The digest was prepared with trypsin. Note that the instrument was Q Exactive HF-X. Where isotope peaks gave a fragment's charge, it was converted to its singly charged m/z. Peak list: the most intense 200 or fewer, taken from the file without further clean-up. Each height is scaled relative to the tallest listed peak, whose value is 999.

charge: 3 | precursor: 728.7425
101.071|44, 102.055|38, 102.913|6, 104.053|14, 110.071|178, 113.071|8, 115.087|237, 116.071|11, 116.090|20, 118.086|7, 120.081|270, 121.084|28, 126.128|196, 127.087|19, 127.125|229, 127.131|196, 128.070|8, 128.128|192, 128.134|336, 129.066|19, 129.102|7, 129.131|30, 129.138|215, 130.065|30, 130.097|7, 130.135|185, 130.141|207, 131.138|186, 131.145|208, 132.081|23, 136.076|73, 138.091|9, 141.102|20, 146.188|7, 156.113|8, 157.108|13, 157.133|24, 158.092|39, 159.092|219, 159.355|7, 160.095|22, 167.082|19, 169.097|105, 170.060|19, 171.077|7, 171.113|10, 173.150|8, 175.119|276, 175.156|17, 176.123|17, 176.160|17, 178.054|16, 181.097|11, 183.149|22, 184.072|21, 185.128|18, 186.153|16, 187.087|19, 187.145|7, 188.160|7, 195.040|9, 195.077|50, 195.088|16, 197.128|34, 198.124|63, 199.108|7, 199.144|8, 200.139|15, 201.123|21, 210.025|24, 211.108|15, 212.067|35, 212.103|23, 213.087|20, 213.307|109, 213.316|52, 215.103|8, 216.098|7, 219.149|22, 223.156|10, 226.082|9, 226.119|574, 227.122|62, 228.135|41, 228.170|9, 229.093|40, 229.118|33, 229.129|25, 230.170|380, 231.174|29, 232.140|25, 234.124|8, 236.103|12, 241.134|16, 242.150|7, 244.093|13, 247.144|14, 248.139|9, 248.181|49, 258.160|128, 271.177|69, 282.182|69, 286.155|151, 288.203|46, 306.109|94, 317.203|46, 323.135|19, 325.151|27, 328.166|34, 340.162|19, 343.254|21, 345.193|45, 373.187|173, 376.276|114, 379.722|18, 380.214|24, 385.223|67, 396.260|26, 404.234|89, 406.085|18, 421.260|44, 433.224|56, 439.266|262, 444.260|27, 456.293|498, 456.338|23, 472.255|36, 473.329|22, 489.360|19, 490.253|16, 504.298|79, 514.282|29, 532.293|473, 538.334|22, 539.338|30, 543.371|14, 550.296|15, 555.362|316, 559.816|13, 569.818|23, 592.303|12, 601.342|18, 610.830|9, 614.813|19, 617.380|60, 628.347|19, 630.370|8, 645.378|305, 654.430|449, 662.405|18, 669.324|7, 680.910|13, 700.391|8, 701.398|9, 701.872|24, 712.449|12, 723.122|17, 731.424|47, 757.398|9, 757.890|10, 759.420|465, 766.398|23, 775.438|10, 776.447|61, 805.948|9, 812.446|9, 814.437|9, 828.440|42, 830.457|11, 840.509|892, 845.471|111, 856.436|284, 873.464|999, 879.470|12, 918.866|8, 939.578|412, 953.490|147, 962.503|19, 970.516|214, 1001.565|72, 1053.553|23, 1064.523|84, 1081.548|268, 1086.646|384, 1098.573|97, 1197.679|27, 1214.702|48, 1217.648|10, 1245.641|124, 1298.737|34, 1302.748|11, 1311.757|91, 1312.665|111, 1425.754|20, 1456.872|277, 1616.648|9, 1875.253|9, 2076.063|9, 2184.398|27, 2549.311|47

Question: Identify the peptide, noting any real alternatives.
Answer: [+229.1629]-SSQLNNPQFVWVVPALR (very strong)

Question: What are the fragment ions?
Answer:
  101.07 imm(Q)
  120.08 imm(F)
  121.08 imm(F) 13C
  126.13 tag reporter
  127.13 tag reporter
  127.13 tag reporter
  128.13 tag reporter
  128.13 tag reporter
  129.13 tag reporter
  129.14 tag reporter
  130.14 tag reporter
  130.14 tag reporter
  131.14 tag reporter
  131.15 tag reporter
  141.10 int(PA-CO)
  157.11 y1-H2O
  157.13 int(AL-CO)
  158.09 y1-NH3
  159.09 imm(W)
  160.10 imm(W) 13C
  169.10 int(PA)
  175.12 y1
  176.12 y1 13C
  185.13 int(AL)
  197.13 int(VP)
  198.12 int(PQ-CO)
  199.14 int(VV)
  200.14 int(LN-CO)
  212.10 int(NP)
  216.10 int(SQ)
  219.15 int(FV-CO)
  226.12 int(PQ)
  227.12 int(PQ) 13C
  228.14 int(LN)
  229.09 int(NN)
  230.17 intact tag
  231.17 intact tag 13C
  242.15 int(QL)
  247.14 int(FV)
  258.16 int(VW-CO)
  271.18 y2-NH3
  282.18 int(PAL)
  286.16 int(VW)
  288.20 y2
  317.20 b1
  340.16 int(NPQ)
  373.19 int(PQF)
  385.22 int(VWV)
  404.23 b2
  433.22 int(FVW)
  439.27 y4-NH3
  456.29 y4
  472.26 int(PQFV)
  504.30 a3
  514.28 b3-H2O
  532.29 b3
  538.33 y5-NH3
  555.36 y5
  617.38 a4
  628.35 b4-NH3
  645.38 b4
  654.43 y6
  731.42 a5
  757.40 int(PQFVWV)
  759.42 b5
  840.51 y7
  845.47 a6
  856.44 b6-NH3
  873.46 b6
  939.58 y8
  953.49 b7-NH3
  970.52 b7
  1081.55 b8-NH3
  1086.65 y9
  1098.57 b8
  1197.68 y10-NH3
  1214.70 y10
  1217.65 a9
  1245.64 b9
  1311.76 y11

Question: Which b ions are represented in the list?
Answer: b1, b2, b3, b4, b5, b6, b7, b8 and b9.